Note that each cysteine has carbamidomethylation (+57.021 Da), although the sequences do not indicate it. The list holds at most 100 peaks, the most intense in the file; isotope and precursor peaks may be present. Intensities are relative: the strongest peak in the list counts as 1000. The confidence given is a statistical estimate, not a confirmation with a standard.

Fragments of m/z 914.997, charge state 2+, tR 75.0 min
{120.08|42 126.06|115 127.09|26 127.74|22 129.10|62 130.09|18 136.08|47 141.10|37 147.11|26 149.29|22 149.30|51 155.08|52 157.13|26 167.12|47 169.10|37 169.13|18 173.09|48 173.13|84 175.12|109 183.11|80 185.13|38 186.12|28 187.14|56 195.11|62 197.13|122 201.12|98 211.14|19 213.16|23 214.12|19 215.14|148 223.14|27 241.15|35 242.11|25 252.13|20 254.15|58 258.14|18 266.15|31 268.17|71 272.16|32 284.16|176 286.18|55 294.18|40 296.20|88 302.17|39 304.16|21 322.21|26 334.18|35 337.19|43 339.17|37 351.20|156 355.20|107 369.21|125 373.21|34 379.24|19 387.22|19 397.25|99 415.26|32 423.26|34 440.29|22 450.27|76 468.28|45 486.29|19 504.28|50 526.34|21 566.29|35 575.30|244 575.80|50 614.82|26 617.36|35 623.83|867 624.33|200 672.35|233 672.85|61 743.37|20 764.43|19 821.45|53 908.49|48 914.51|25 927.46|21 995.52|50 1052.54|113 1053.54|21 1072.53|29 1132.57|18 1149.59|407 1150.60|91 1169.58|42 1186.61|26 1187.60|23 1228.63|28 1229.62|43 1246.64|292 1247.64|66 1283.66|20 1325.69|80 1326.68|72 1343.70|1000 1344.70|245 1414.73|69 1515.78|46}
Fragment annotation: {"1343.70": "y13+", "623.83": "y12++", "1149.59": "y11+", "1246.64": "y12+", "1344.70": "y13+ M+1", "575.30": "y11++", "672.35": "y13++", "624.33": "y12++ M+1", "284.16": "int TVT-H2O", "215.14": "b2+", "369.21": "int VTAP", "197.13": "b2-H2O+", "1052.54": "y10+", "175.12": "y1+", "397.25": "b4-H2O+", "201.12": "int TV", "1150.60": "y11+ M+1", "296.20": "b3-H2O+", "173.13": "int TV-CO", "183.11": "int TV-H2O", "1414.73": "y14+", "1247.64": "y12+ M+1", "195.11": "int PP", "672.85": "y13++ M+1", "254.15": "int VTA-H2O", "187.14": "a2+", "821.45": "y7+", "155.08": "int PG", "995.52": "y9+", "575.80": "y11++ M+1", "504.28": "y4+", "173.09": "int TA", "908.49": "y8+", "167.12": "int PP-CO", "1515.78": "y15+", "468.28": "b5-H2O+", "1229.62": "y12-NH3+", "120.08": "imm. F", "302.17": "int TVT", "141.10": "int AP-CO", "339.17": "int PPGS", "169.10": "int AP", "566.29": "y11-H2O++", "617.36": "y5+", "373.21": "int TVTA", "272.16": "int VTA", "415.26": "b4+", "266.15": "int APP", "1228.63": "y12-H2O+", "614.82": "y12-H2O++", "127.09": "int PG-CO", "242.11": "int PGS", "1053.54": "y10+ M+1", "304.16": "y2+", "252.13": "int PPG", "764.43": "y6+", "486.29": "b5+", "1132.57": "y11-NH3+"}
Possible sequences:
#1 LTVTAPPPGSSGFLSIER	99%
Elemental formula: C82H133N21O26; Matched intensity: 79%; Backbone bonds with an ion: 15 of 17; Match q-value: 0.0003; Observed mass: 1827.979 Da; Order not fixed by the main ion series: L1-T2, S15-I16

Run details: The protease here was trypsin. Instrument and fragmentation method: Q Exactive, HCD.